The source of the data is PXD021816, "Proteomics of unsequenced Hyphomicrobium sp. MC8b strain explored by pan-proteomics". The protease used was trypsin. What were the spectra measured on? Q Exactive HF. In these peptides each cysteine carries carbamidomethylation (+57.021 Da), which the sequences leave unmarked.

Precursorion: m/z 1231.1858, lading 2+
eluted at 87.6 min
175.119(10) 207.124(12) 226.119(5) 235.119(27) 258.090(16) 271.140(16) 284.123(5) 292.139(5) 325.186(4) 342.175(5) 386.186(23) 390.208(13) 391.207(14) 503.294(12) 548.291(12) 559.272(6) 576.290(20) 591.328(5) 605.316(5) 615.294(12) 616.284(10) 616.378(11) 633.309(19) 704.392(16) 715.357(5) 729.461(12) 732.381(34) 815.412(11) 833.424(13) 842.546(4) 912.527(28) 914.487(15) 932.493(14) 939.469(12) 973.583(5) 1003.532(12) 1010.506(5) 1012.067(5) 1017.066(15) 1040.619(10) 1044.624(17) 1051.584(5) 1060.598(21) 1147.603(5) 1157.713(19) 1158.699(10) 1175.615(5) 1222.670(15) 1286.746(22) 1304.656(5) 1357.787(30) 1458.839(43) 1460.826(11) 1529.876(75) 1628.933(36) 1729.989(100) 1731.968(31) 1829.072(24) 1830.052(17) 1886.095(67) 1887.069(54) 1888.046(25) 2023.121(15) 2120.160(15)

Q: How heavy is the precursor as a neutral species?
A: 2460.357 Da, where the mass equals 2 times (m/z − 1.00728).

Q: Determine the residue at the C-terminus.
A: Arginine [R].

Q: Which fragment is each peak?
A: y_1+ +R 175.119; y_4+ +GSA 390.208; y_5+ +L 503.294; y_6+ +L 616.378; y_7+ +L 729.461; y_8+ +L 842.546; y_9+ +M 973.583; y_10+ +A 1044.624; y_11+ +I 1157.713; y_12+ +E 1286.746; y_13+ +A 1357.787; y_14+ +T 1458.839; y_15+ +A 1529.876; y_16+ +V 1628.933; y_17+ +T 1729.989; y_18+ +V 1829.072; y_19+ +G 1886.095; y_20+ +H 2023.121; y_20++ 1012.067; y_21+ +P 2120.160; y_21++ 1060.598; b_3+ +VGN 271.140; b_4+ +A 342.175; b_6+ +PH 576.290; b_7+ +G 633.309; b_8+ +V 732.381; b_9+ +T 833.424; b_10+ +V 932.493; b_11+ +A 1003.532; b_13+ +TA 1175.615; b_14+ +E 1304.656; y_21-H2O++ 1051.584; b_7-H2O+ 615.294; b_7-NH3+ 616.284; b_8-NH3+ 715.357; b_9-H2O+ 815.412; b_10-H2O+ 914.487; a_6+ 548.291; a_7+ 605.316; p-NH3++ 1222.670; internal-PH-CO 207.124; internal-PH 235.119; internal-PHG 292.139; internal-PHGV 391.207; internal-PHGVTV 591.328

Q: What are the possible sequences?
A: VGNAPHGVTVATAEIAMLLLLGSAR
Conf.: secure, 99%